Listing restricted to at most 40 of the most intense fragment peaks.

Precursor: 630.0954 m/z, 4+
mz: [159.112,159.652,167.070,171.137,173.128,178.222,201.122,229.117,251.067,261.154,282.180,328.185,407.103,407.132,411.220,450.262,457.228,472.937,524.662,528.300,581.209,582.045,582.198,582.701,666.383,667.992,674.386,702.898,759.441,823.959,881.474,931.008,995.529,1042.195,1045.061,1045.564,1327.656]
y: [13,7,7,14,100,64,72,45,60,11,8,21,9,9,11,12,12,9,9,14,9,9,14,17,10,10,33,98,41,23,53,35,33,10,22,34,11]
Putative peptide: TVVEVEVDEIGPSLRYATAKVNK, 90%
Molecular formula: C111H185N29O37 | Share of listed intensity explained: 69% | Bonds covered: 10 of 22 | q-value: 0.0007 | Neutral mass: 2516.352 Da | Order not shown by the fragments: T1-V2, V3-E4, P12-V21, N22-K23
Peak assignments:
a2 173.128
b2 201.122
int VE 229.117
y2 261.154
b3-H2O 282.180
int VVE 328.185
b4-H2O 411.220
int VEVE 457.228
b5 528.300
y12++ 674.386
y13++ 702.898
y14++ 759.441
y15++ 823.959
y16++ 881.474
y17++ 931.008
y18++ 995.529
y19++ 1045.061
y19++ iso1 1045.564

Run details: Taxonomy: Mycolicibacterium smegmatis. Sample conditions: material: cells; genotype: wild type (untagged); time: exponential phase (6 h); medium: Middlebrook 7H9 with 0.2% glycerol and 0.05% Tween 80; extract: anti-FLAG immunoprecipitation eluate. The sample was digested using trypsin. Mass spectrometer: Orbitrap Fusion Lumos. Fragmentation method: HCD.